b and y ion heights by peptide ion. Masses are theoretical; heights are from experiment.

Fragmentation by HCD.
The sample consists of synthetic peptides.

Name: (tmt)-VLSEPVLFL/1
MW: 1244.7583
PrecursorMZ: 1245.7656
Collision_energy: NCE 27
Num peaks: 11
329.239 19 b1
392.254 2 y3
442.323 19 b2
529.355 16 b3
588.376 14 y5
658.397 100 b4
755.450 10 b5
854.518 43 b6
917.534 5 y8
967.603 57 b7
1114.671 81 b8

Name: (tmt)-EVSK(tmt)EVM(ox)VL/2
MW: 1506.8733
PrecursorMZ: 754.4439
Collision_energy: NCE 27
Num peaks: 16
231.170 1 y2
359.213 13 b1
378.206 5 y3
451.789 4 b4++
458.281 8 b2
516.310 14 b5++
545.313 3 b3
565.845 31 b6++
639.362 61 b7++
688.897 100 b8++
902.571 2 b4
963.575 2 y6
1031.614 2 b5
1050.607 5 y7
1130.682 3 b6
1149.675 4 y8

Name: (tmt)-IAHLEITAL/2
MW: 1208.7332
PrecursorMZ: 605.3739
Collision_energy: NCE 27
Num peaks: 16
132.102 2 y1
203.139 5 y2
304.187 9 y3
332.721 7 b4++
343.254 2 b1
397.242 100 b5++
414.291 2 b2
417.271 3 y4
453.784 73 b6++
504.308 62 b7++
539.827 41 b8++
551.350 13 b3
664.434 7 b4
793.477 15 b5
906.561 10 b6
1007.609 1 b7

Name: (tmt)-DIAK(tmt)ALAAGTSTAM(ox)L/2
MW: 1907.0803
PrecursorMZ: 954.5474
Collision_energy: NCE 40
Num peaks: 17
279.137 33 y2
345.197 78 b1
350.174 7 y3
458.281 44 b2
529.318 49 b3
571.371 100 b7++
606.889 51 b8++
635.400 68 b9++
685.924 43 b10++
729.440 42 b11++
779.964 11 b12++
886.576 58 b4
957.613 53 b5
1070.697 41 b6
1141.734 31 b7
1212.772 12 b8
1269.793 5 b9